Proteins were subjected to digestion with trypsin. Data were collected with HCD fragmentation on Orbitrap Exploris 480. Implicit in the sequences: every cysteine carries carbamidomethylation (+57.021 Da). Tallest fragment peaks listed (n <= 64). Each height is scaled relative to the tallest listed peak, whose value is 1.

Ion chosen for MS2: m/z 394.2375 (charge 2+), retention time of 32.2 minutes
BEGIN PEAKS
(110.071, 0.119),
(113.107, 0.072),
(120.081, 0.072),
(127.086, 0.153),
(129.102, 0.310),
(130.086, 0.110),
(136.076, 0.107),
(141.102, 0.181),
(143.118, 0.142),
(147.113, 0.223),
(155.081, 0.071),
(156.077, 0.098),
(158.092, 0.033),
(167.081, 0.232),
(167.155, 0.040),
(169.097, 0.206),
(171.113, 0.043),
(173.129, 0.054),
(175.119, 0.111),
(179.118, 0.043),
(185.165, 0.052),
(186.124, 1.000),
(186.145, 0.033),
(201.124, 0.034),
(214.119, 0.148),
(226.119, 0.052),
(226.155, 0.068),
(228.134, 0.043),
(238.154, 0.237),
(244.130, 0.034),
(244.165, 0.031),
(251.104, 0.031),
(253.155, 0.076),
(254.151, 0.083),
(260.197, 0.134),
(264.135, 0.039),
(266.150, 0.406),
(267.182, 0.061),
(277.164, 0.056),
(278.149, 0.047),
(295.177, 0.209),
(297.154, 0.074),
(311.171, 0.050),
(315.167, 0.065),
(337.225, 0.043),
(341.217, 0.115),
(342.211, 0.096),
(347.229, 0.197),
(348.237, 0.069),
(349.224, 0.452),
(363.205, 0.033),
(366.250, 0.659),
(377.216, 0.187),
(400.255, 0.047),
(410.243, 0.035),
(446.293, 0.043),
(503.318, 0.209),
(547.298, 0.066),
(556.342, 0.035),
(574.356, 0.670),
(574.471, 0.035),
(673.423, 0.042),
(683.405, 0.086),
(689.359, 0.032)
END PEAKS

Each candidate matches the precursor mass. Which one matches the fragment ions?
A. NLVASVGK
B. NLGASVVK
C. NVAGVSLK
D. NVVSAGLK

C.

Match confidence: secure, 99%
Fragment annotation: 147.113 [y1+] | 260.197 [y2+] | 347.229 [y3+] | 446.293 [y4+] | 503.318 [y5+] | 574.356 [y6+] | 673.423 [y7+] | 214.119 [b2+] | 129.102 [y1-H2O+] | 130.086 [y1-NH3+] | 556.342 [y6-H2O+] | 186.124 [a2+] | 226.119 [internal-GVS-H2O] | 228.134 [internal-VAG] | 244.130 [internal-GVS] | 315.167 [internal-AGVS]